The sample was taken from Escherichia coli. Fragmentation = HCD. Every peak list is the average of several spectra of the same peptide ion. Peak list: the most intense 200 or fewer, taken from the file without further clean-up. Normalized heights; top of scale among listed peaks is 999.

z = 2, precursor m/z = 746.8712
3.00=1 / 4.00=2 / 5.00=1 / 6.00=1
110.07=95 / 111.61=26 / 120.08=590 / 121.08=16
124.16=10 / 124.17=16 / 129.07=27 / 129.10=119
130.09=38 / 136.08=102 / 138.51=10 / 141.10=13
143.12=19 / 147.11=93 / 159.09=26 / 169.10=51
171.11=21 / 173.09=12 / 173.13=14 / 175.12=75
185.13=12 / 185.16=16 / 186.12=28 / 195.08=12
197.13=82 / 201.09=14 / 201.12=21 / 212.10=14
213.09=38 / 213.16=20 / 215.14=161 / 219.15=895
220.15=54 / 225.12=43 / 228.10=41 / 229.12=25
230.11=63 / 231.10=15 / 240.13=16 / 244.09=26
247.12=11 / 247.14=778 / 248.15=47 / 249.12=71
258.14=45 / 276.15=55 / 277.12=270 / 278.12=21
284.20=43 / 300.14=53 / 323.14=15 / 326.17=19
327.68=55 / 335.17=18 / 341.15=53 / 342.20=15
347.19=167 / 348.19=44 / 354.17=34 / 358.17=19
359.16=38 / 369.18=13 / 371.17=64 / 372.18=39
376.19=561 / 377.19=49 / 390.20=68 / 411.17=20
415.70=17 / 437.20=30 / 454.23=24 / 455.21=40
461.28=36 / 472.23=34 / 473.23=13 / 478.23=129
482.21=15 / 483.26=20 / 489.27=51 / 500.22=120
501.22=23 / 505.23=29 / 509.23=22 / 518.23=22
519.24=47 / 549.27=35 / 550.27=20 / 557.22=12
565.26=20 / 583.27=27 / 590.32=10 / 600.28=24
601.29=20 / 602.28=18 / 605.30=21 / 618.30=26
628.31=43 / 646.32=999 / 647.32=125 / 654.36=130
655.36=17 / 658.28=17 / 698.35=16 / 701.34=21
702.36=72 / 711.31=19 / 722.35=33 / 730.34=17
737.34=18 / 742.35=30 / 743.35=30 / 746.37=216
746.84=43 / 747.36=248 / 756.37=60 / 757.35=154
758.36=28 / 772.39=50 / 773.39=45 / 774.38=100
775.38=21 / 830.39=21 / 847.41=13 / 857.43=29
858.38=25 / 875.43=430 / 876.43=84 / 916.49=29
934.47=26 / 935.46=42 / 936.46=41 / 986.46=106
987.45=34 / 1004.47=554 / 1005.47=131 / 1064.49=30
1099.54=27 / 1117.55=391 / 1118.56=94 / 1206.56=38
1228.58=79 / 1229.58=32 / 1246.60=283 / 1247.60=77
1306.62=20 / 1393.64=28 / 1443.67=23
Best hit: VFEIETQPAMAEK - secure
PTMs: none
Elemental formula: C66H105N15O22S
Calculated mass: 1491.7279 Da
Explained intensity: 76%
Bond coverage: 11 of 12
Species: Escherichia coli
Marked peaks: 147.11 [y(1) +K] | 276.15 [y(2) +E] | 347.19 [y(3) +A] | 478.23 [y(4) +M] | 549.27 [y(5) +A] | 646.32 [y(6) +P] | 774.38 [y(7) +Q] | 875.43 [y(8) +T] | 1004.47 [y(9) +E] | 1117.55 [y(10) +I] | 1246.60 [y(11) +E] | 247.14 [b(2) +VF] | 376.19 [b(3) +E] | 489.27 [b(4) +I] | 847.41 [b(7) +ETQ] | 129.10 [y(1)-H2O] | 130.09 [y(1)-NH3] | 258.14 [y(2)-H2O] | 628.31 [y(6)-H2O] | 756.37 [y(7)-H2O] | 757.35 [y(7)-NH3] | 986.46 [y(9)-H2O] | 1099.54 [y(10)-H2O] | 1228.58 [y(11)-H2O] | 358.17 [b(3)-H2O] | 701.34 [b(6)-H2O] | 830.39 [b(7)-NH3] | 219.15 [a(2)] | 461.28 [a(4)] | 141.10 [internal PA-CO] | 169.10 [internal PA] | 173.09 [internal AE-CO] | 201.09 [internal AE] | 212.10 [internal TQ-H2O] | 213.09 [internal ET-H2O] | 230.11 [internal TQ] | 231.10 [internal ET] | 249.12 [internal FE-CO] | 277.12 [internal FE] | 300.14 [internal PAM] | 341.15 [internal ETQ-H2O] | 354.17 [internal EIE-H2O] | 359.16 [internal ETQ] | 371.17 [internal PAMA] | 372.18 [internal EIE] | 390.20 [internal FEI] | 472.23 [internal IETQ] | 500.22 [internal PAMAE] | 519.24 [internal FEIE] | 120.08 [immonium F] | 121.08 [immonium F 13C] | 220.15 [a(2) 13C] | 248.15 [b(2) 13C] | 278.12 [internal FE 13C] | 348.19 [y(3) 13C] | 377.19 [b(3) 13C] | 473.23 [internal IETQ 13C] | 501.22 [internal PAMAE 13C] | 550.27 [y(5) 13C] | 647.32 [y(6) 13C] | 758.36 [y(7)-NH3 13C] | 775.38 [y(7) 13C] | 876.43 [y(8) 13C] | 987.45 [y(9)-H2O 13C] | 1005.47 [y(9) 13C] | 1118.56 [y(10) 13C] | 1229.58 [y(11)-H2O 13C] | 1247.60 [y(11) 13C]